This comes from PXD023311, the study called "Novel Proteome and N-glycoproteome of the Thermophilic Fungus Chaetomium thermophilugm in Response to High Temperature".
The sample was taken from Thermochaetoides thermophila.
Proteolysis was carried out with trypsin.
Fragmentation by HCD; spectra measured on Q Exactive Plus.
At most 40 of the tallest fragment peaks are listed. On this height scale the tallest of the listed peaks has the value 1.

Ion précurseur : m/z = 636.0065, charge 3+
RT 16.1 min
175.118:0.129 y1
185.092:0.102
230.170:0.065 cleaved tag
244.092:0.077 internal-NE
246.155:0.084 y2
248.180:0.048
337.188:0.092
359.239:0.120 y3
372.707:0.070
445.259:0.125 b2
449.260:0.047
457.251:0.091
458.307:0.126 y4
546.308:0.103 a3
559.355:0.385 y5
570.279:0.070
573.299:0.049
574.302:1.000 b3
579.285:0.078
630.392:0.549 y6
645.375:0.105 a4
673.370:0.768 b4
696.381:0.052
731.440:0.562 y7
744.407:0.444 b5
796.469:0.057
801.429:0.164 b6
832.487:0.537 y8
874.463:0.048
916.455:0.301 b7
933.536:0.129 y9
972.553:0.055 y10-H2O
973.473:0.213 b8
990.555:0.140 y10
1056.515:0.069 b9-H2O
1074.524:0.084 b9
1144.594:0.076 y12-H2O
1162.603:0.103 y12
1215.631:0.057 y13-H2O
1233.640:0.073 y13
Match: (+229.16)-TNEVAGDGTTTATVLAR (0.99)
Modified residues: a TMT 6/10/11-plex tag on the N-terminus
Elemental formula: C76[13C]4H137N22[15N]O30
Calculated monoisotopic mass: 1905.0006 Da
Intensity explained: 89%
Bond coverage: 15 of 16
From protein: Mitochondrial heat shock protein 60-like protein (CTHT_0006080, G0RYB3)
Location: 107-123